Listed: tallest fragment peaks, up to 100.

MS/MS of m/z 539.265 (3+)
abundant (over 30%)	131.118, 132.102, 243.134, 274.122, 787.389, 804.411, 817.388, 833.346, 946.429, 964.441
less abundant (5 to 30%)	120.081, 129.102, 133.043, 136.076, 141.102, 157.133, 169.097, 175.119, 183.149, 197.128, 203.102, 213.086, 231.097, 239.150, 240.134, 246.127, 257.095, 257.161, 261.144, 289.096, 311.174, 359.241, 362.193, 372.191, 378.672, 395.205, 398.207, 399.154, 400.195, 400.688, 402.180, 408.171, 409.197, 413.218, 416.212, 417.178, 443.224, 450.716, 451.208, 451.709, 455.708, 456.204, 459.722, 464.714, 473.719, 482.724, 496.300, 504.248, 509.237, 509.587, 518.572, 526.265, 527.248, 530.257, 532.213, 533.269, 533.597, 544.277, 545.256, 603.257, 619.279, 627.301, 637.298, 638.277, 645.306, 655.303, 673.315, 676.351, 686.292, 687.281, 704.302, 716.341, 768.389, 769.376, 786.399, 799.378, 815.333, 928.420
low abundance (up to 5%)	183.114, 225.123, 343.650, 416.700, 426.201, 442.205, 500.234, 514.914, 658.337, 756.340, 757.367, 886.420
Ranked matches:
1. SPSPSFITIESTRR, carrying a potassium ion in place of a proton (+37.956 Da) at an undetermined site: 0.40
Neutral mass: 1614.773 Da
Ion assignments: 175.119 [y_1], 686.292 [y_5], 343.650 [y_5^2], 799.378 [y_6], 400.195 [y_6^2], 450.716 [y_7^2], 716.341 [y_12^2], 456.204 [b_5], 817.388 [b_8], 442.205 [y_7-NH3^2], 533.269 [precursor-H2O^3], 533.597 [precursor-NH3^3], 120.081 [F immonium]

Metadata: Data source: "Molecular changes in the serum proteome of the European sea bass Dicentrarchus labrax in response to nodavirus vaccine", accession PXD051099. Species of origin: Dicentrarchus labrax. The sample: material: blood serum. The digestion used trypsin. Note that the instrument was Orbitrap Exploris 480.